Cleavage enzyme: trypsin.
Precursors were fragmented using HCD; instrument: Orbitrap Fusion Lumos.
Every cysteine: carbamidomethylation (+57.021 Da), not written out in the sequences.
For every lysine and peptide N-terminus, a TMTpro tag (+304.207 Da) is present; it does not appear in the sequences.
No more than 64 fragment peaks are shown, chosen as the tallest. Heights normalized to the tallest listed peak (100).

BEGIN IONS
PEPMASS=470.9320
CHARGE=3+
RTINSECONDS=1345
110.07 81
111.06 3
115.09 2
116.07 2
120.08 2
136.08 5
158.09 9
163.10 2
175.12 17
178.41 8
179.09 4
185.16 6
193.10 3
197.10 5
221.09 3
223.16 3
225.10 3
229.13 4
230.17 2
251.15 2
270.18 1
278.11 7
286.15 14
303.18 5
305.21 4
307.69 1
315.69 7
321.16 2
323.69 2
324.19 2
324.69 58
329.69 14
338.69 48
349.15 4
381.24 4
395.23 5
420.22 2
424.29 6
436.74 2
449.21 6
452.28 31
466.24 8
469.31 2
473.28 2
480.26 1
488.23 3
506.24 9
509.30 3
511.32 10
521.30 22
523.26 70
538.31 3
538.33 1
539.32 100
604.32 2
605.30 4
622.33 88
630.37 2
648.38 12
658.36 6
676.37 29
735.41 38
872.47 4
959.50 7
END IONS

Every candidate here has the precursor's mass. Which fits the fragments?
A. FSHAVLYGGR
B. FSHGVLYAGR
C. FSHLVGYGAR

Option C, FSHLVGYGAR.

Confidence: 99%
Labelled peaks:
y1 175.12
y3 303.18
y4 466.24
y5 523.26
y6 622.33
y7 735.41
y8 872.47
y8 2+ 436.74
y9 959.50
y9 2+ 480.26
b1 452.28
b2 539.32
b3 676.37
b3 2+ 338.69
b4 2+ 395.23
b6 2+ 473.28
y1-NH3 158.09
y2-NH3 229.13
y3-NH3 286.15
y4-NH3 449.21
y5-NH3 506.24
y6-NH3 605.30
b2-H2O 521.30
b3-H2O 658.36
b3-H2O 2+ 329.69
a1 424.29
a2 511.32
a3 648.38
int(GY-CO) 193.10
int(SH-CO) 197.10
int(GY) 221.09
int(HL-CO) 223.16
int(SH) 225.10
int(HL) 251.15
int(LVG) 270.18
int(GYG) 278.11
int(GYGA) 349.15
immonium H 110.07
immonium F 120.08
immonium Y 136.08
tag ion 305.21